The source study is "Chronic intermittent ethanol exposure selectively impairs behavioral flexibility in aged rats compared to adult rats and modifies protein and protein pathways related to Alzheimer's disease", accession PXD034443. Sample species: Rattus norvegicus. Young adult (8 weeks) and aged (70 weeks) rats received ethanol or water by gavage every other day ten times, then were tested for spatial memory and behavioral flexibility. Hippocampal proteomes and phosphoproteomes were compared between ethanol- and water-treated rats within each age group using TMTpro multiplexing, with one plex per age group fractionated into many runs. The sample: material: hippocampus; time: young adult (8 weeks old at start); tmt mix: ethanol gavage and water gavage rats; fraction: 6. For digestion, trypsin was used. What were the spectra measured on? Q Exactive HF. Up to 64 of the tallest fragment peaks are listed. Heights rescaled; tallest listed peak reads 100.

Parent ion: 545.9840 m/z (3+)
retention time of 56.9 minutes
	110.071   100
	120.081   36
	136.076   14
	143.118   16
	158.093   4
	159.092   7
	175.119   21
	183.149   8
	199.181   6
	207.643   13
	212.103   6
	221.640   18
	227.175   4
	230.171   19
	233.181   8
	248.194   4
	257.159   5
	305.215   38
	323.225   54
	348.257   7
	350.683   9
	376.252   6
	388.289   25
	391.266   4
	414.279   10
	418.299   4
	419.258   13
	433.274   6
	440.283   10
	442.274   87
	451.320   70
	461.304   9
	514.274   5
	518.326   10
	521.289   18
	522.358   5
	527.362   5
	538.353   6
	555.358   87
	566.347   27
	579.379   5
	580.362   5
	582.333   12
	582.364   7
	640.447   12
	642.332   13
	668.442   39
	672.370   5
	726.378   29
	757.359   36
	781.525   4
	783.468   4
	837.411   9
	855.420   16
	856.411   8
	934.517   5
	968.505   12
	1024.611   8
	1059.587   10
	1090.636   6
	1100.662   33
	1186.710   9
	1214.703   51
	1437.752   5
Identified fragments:
| m/z | ion |
|---|---|
| 451.320 | y1 |
| 566.347 | y2 |
| 726.378 | y3 |
| 855.420 | y4 |
| 968.505 | y5 |
| 442.274 | b1 |
| 221.640 | b1++ |
| 555.358 | b2 |
| 668.442 | b3 |
| 781.525 | b4 |
| 391.266 | b4++ |
| 837.411 | y4-H2O |
| 414.279 | a1 |
| 527.362 | a2 |
| 640.447 | a3 |
| 199.181 | int(LL-CO) |
| 227.175 | int(LL) |
| 110.071 | immonium H |
| 305.215 | whole tag |
ID: [TMTpro]-HLLLEC[Carbamidomethyl]DK[TMTpro]
Chance of being right: 0.99
Alternatives: n/a
Intensity explained: 50% | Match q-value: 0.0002 | Protein match: NACHT and WD repeat domain containing 2 (Nwd2, A0A0G2JZT1) | Position in protein: 942-949 | Precursor neutral mass: 1634.930 Da | Order taken from the database: none